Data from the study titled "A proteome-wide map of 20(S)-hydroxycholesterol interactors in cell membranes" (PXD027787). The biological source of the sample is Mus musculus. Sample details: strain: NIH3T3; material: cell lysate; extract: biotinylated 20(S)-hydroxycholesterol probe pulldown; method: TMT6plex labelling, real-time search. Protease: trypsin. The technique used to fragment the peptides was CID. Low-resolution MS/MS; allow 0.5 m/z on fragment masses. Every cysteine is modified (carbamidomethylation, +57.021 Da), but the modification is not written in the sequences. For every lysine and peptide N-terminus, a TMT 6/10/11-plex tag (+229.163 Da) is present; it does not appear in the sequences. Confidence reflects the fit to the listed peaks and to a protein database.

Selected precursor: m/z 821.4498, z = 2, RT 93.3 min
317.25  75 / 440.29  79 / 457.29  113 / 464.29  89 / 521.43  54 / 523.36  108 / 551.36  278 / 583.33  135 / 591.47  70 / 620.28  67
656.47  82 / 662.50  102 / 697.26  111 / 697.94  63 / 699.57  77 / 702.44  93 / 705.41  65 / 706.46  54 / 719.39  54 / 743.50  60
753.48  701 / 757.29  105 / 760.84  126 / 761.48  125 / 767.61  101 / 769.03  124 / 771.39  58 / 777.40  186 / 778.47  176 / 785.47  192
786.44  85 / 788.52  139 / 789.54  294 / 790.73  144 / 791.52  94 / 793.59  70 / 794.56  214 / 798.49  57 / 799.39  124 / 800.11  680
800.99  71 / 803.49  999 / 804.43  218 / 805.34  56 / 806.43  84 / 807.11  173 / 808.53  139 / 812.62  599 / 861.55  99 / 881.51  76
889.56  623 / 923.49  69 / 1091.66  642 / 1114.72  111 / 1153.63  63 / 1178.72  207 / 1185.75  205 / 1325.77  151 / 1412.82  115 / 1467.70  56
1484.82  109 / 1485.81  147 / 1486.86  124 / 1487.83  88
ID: SFSPLQPGAAPQGR
Assignment confidence: 99%
Calculated monoisotopic mass: 1640.8837 Da
Mass error: +0.8 ppm
Explained intensity: 42%
Cleavages seen: 9 of 13
From protein: Autophagy-related protein 9A (Atg9a, Q68FE2)
Taxon: Mus musculus
Measured neutral mass: 1640.885 Da
Peak identities: 317.25 b1, 440.29 y4-NH3, 457.29 y4, 464.29 b2, 523.36 a3, 551.36 b3, 620.28 a4, 656.47 y7, 743.50 b5-H2O, 753.48 y8, 761.48 b5, 812.62 parent-H2O^2, 861.55 a6, 881.51 y9, 889.56 b6, 1091.66 y11, 1114.72 b9, 1178.72 y12, 1185.75 b10, 1325.77 y13, 1467.70 b13